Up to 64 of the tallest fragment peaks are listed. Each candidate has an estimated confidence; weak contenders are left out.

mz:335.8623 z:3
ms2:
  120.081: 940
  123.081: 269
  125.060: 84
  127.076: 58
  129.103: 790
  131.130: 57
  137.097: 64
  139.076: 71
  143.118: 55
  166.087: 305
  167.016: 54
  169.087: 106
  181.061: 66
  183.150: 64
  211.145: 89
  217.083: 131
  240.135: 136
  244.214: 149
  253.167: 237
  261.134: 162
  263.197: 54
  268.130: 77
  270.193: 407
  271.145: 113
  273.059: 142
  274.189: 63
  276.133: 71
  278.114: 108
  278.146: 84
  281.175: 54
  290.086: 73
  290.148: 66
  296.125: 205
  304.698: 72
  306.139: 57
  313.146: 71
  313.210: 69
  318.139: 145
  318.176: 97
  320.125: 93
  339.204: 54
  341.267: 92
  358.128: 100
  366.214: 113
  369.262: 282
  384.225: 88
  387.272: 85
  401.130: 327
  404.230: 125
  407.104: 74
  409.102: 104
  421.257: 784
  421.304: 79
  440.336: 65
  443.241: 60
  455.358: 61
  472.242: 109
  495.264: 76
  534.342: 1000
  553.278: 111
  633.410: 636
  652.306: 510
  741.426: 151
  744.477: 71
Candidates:
  DEKVLRVF	0.99
Modifications: none | Monoisotopic mass: 1004.5655 Da | Share of listed intensity explained: 41% | Stretches of unproven order: D1-K3
Peak labels: {"y1": 166.087, "y3": 421.257, "y4": 534.342, "y5": 633.410, "b4": 472.242, "b6": 741.426, "y3-17": 404.230, "y6-17": 744.477, "a2": 217.083, "internal VLR": 369.262, "Imm-F": 120.081}

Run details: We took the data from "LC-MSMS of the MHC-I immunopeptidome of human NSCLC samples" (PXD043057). The origin of the sample is Homo sapiens. Experimental condition: material: lung tumor tissue; clinical group: non-small cell lung carcinoma; extract: MHC class I immunoprecipitation (W6/32), eluted peptides. The spectra come from peptides that were not subjected to protease digestion. Which instrument? orbitrap.